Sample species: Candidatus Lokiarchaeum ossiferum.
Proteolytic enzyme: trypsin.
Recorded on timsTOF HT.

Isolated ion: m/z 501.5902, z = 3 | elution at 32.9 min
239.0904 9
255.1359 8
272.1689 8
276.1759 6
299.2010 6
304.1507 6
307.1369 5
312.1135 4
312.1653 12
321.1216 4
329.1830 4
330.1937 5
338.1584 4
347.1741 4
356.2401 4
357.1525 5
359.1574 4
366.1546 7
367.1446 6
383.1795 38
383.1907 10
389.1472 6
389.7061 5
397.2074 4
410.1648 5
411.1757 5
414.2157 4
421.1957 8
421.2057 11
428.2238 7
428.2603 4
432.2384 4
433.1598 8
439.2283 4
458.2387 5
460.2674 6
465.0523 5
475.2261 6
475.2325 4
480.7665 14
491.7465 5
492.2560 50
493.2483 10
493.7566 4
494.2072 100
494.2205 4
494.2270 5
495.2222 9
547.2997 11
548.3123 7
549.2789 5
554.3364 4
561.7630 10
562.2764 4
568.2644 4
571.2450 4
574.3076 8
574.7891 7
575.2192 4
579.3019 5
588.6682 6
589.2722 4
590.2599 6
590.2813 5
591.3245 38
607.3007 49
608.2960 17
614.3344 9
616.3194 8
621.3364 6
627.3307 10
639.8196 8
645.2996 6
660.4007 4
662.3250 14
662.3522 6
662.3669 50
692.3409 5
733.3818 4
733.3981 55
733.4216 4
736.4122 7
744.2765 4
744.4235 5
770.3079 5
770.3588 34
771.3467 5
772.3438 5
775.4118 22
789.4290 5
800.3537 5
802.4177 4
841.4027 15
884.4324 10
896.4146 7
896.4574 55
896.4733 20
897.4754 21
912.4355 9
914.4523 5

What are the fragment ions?
b5 494.2072 | y8 896.4574 | y7 733.3981 | y4 492.2560 | y6 662.3669 | b6 607.3007 | y5 591.3245 | b7 770.3588 | b8 841.4027 | y3-NH3 312.1653 | b8++ 421.2057 | a9 884.4324 | b9 912.4355 | y5-NH3 574.3076 | y2 272.1689 | b4 366.1546 | b6-NH3 590.2599 | b6++ 304.1507 | GGNQ internal 357.1525 | a6 579.3019 | a4 338.1584 | y4-NH3 475.2325

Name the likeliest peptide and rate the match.
1. HGGNQIYAAVYGPR	firm

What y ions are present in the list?
y2, y4, y5, y6, y7 and y8.